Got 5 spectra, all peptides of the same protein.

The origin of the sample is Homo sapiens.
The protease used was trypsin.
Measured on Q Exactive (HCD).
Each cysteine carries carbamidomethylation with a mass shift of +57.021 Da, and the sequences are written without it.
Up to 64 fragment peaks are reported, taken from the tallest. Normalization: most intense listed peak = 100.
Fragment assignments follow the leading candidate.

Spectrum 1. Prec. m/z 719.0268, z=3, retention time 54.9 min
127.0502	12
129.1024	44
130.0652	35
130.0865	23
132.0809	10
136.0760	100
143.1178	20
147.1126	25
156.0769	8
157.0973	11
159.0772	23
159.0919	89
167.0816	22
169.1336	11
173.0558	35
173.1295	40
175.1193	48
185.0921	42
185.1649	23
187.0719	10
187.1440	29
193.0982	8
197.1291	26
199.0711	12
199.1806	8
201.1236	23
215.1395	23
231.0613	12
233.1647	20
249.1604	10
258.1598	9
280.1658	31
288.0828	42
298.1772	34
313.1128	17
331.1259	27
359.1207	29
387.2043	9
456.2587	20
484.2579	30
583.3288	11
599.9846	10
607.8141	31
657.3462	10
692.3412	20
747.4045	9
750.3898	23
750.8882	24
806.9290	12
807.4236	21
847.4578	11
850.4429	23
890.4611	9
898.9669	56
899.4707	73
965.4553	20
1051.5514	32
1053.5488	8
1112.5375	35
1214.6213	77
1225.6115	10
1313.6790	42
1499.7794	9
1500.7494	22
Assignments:
129.1024  y1-H2O
130.0865  y1-NH3
136.0760  imm. Y
147.1126  y1
157.0973  VG internal
159.0772  DA-CO internal
159.0919  imm. W
167.0816  PS-H2O internal
173.0558  b2
173.1295  SL-CO internal
185.0921  PS internal
187.0719  DA internal
201.1236  SL internal
231.0613  DD internal
280.1658  PSL-H2O internal
288.0828  b3
298.1772  PSL internal
331.1259  a4
359.1207  b4
387.2043  SLW internal
484.2579  PSLW internal
607.8141  y11++
657.3462  y12++
750.3898  y13++
750.8882  y13++ iso1
806.9290  y14++
807.4236  y14++ iso1
847.4578  y8
850.4429  y15++
890.4611  y16-NH3++
898.9669  y16++
899.4707  y16++ iso1
1051.5514  y10
1214.6213  y11
1313.6790  y12
1499.7794  y13
Rank 1: GDDAPSLWVYGFSDRVGSVK (confidence 99%)

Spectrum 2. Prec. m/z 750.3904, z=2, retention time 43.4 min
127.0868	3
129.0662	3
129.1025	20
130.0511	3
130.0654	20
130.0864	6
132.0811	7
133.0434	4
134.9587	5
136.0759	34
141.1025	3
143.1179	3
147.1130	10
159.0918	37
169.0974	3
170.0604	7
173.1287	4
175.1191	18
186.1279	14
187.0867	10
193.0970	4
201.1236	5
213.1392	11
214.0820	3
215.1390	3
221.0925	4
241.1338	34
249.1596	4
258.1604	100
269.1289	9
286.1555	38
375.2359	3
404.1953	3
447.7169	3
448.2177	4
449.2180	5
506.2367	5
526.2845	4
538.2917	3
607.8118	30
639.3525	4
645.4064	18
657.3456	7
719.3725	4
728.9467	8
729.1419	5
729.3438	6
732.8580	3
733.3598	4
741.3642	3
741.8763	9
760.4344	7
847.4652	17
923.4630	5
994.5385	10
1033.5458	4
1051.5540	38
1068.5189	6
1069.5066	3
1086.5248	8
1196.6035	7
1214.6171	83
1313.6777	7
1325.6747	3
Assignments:
129.1025  y1-H2O
130.0864  y1-NH3
136.0759  imm. Y
147.1130  y1
159.0918  imm. W
193.0970  YG-CO internal
221.0925  YG internal
258.1604  a2
286.1555  b2
449.2180  b3
506.2367  b4
526.2845  y10++
607.8118  y11++
645.4064  y6
657.3456  y12++
741.8763  prec-NH3++
760.4344  y7
847.4652  y8
994.5385  y9
1033.5458  y10-H2O
1051.5540  y10
1196.6035  y11-H2O
1214.6171  y11
1313.6777  y12
Rank 1: WVYGFSDRVGSVK (confidence 99%)

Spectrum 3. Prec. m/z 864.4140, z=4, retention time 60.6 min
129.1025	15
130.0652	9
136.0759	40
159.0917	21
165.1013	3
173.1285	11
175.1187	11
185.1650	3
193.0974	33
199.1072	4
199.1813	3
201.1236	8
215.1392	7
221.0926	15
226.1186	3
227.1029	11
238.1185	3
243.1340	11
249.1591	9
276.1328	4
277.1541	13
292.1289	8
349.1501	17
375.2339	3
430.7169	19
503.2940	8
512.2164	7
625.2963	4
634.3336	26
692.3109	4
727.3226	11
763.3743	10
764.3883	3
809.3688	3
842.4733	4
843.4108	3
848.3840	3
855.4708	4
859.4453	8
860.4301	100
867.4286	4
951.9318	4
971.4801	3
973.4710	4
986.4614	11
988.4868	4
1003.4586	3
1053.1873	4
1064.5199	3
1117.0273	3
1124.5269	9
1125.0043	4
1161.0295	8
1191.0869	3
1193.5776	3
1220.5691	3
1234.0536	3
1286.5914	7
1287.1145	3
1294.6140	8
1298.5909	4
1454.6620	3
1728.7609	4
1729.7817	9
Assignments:
136.0759  imm. Y
159.0917  imm. W
173.1285  SL-CO internal
175.1187  y1
193.0974  a2
199.1072  EP-CO internal
201.1236  SL internal
215.1392  LE-CO internal
221.0926  b2
226.1186  QP internal
227.1029  EP internal
243.1340  LE internal
249.1591  YL-CO internal
276.1328  FQ internal
277.1541  YL internal
292.1289  YQ internal
349.1501  b3
375.2339  y3
430.7169  y7++
503.2940  y4
512.2164  b4
625.2963  b5
634.3336  y5
763.3743  y6
843.4108  y7-NH3
860.4301  y7
867.4286  b7
988.4868  y8
1003.4586  b16++
1125.0043  b18++
1234.0536  b20++
1294.6140  y21++
Rank 1: GYQYLLEPGDFRHWNEWGAFQPQ[Deamidated]MQSLR (confidence 98%)

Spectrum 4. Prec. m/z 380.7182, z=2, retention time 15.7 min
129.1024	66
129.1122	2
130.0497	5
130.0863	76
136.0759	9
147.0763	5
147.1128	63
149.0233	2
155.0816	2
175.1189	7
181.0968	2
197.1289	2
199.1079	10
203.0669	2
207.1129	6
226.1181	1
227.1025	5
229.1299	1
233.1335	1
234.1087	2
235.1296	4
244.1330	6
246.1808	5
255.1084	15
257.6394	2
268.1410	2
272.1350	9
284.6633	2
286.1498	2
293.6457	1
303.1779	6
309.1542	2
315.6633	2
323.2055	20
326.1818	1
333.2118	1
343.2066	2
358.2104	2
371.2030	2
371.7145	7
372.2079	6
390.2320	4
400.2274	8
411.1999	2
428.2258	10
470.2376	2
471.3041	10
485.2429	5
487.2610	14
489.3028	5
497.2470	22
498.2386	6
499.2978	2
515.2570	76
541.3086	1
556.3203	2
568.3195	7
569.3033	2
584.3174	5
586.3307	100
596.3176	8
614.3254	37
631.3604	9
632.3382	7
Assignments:
129.1024  y1-H2O
129.1122  imm. R
130.0863  y1-NH3
147.1128  y1
246.1808  y2
255.1084  b2-NH3
272.1350  b2
323.2055  y6++
333.2118  y3
343.2066  a3
371.2030  b3
371.7145  prec-H2O++
372.2079  prec-NH3++
390.2320  y4
400.2274  a4
411.1999  b4-NH3
428.2258  b4
487.2610  a5
489.3028  y5
497.2470  b5-H2O
515.2570  b5
586.3307  a6
596.3176  b6-H2O
614.3254  b6
Rank 1: DRVGSVK (confidence 99%)

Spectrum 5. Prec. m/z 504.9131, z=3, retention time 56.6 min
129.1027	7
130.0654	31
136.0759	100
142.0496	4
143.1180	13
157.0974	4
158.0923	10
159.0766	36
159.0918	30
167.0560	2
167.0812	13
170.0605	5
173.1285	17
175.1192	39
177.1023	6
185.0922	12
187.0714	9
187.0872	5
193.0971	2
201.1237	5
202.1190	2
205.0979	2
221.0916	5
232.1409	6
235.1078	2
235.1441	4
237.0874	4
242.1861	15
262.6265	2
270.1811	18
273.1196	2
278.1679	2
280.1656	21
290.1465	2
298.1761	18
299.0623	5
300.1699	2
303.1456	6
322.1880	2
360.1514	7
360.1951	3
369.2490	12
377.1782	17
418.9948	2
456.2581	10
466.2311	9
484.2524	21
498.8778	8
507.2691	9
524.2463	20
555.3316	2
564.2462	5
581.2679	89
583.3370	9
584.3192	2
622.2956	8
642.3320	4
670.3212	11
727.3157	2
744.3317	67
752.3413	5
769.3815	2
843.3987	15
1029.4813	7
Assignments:
136.0759  imm. Y
157.0974  PS-CO internal
158.0923  y1-NH3
159.0766  a2
159.0918  imm. W
167.0812  PS-H2O internal
173.1285  SL-CO internal
175.1192  y1
177.1023  GF-CO internal
185.0922  PS internal
187.0714  b2
193.0971  YG-CO internal
201.1237  SL internal
205.0979  GF internal
221.0916  YG internal
235.1078  FS internal
262.6265  y4++
273.1196  y2-NH3
280.1656  PSL-H2O internal
290.1465  y2
298.1761  PSL internal
300.1699  LW internal
360.1514  y3-NH3
377.1782  y3
466.2311  b5-H2O
484.2524  PSLW internal
524.2463  y4
564.2462  y5-NH3
581.2679  y5
670.3212  b6
744.3317  y6
769.3815  b7
843.3987  y7
1029.4813  y8
Rank 1: DAPSLWVYGFSDR (confidence 99%)

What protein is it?
Beta-crystallin B1 (CRYBB1, P53674).

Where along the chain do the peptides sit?
GDDAPSLWVYGFSDRVGSVK (168-187), DAPSLWVYGFSDR (170-182), WVYGFSDRVGSVK (175-187), DRVGSVK (181-187), GYQYLLEPGDFRHWNEWGAFQPQMQSLR (203-230).

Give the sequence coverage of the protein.
Residues covered: 48; residues in the protein: 252; coverage: 19%.